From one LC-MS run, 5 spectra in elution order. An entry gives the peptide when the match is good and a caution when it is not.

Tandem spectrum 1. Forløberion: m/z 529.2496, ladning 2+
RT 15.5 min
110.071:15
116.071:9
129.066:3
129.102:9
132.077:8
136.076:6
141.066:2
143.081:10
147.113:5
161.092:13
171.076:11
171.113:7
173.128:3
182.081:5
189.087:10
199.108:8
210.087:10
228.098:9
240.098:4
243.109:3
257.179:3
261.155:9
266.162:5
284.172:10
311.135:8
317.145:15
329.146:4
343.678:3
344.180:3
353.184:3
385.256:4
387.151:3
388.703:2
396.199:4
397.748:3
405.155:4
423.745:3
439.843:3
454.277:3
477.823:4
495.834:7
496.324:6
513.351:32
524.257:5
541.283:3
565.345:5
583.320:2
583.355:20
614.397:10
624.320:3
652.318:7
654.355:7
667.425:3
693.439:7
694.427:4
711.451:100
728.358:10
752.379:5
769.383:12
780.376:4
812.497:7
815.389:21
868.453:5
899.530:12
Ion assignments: no assignments
Sequence: no reliable match
Observed mass: 1056.485 Da

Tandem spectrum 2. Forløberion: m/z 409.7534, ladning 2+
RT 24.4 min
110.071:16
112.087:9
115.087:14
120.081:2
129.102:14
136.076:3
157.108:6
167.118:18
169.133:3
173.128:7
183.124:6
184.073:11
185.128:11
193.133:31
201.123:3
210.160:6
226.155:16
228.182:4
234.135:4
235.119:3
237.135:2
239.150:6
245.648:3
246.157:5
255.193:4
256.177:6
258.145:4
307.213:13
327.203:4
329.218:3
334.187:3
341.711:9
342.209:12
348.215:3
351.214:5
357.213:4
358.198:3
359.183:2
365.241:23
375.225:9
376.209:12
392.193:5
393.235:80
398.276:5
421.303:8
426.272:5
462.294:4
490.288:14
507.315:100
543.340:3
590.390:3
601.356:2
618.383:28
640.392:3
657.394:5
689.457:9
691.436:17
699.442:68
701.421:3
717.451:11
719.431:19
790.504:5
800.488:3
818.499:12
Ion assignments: no assignments
Sequence: none found
Observed mass: 817.492 Da

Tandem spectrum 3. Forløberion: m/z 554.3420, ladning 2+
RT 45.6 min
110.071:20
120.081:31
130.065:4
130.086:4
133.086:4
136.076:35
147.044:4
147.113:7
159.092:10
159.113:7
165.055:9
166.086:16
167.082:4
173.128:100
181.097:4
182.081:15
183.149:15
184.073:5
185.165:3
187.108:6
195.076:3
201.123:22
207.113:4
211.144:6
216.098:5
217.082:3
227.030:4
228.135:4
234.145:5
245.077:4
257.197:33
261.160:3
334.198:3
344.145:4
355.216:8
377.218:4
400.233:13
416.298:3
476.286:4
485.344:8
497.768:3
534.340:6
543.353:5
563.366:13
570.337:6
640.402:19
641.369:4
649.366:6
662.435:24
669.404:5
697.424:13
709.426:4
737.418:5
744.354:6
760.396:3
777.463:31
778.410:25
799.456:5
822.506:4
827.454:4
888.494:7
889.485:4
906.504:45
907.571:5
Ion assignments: 147.113 (y1), 485.344 (y4), 697.424 (y6), 201.123 (b2), 130.086 (y1-NH3), 257.197 (y2-H2O), 173.128 (a2)
Sequence: SLPLPDPIKK [low, 40%]
Observed mass: 1106.669 Da
Probably co-isolated: TVEDVFLRK/2 at m/z 553.81, with 416.298 (y3), 563.366 (y4), 662.435 (y5), 777.463 (y6), 906.504 (y7)

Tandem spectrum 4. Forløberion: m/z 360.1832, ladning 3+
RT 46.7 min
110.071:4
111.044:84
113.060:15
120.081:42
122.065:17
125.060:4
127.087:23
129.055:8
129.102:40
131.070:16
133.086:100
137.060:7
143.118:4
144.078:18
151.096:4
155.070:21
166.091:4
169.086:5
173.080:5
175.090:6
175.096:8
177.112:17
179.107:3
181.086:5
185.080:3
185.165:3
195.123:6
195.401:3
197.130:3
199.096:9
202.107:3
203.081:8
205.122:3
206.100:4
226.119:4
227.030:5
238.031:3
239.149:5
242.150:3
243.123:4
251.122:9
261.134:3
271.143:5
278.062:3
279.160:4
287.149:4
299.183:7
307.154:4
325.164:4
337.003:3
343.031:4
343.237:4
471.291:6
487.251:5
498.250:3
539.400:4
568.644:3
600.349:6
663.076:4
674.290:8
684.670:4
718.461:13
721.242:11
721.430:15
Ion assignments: no assignments
Sequence: unknown
Observed mass: 1077.528 Da

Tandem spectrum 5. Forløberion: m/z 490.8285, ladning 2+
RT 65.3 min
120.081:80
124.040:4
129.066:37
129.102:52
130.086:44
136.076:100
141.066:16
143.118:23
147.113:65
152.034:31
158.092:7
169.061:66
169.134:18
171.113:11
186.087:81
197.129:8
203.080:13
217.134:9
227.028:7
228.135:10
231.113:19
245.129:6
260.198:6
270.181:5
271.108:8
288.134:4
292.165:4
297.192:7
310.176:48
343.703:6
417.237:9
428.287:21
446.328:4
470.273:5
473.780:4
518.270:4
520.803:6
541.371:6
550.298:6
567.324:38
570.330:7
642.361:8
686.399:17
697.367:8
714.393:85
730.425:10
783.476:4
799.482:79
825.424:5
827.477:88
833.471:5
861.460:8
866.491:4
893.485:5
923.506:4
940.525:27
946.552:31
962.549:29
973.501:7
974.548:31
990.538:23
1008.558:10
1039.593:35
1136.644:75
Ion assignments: no assignments
Sequence: no reliable match
Observed mass: 979.642 Da

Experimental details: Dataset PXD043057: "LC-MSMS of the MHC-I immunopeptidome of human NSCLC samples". The origin of the sample is Homo sapiens. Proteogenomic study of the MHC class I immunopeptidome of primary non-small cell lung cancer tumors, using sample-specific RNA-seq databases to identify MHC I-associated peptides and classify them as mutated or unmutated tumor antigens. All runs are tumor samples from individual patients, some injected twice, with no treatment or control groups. The sample: material: lung tumor tissue; clinical group: non-small cell lung carcinoma; extract: MHC class I immunoprecipitation (W6/32), eluted peptides. Digestion: none; peptides measured without protease treatment. Mass spectrometer: orbitrap.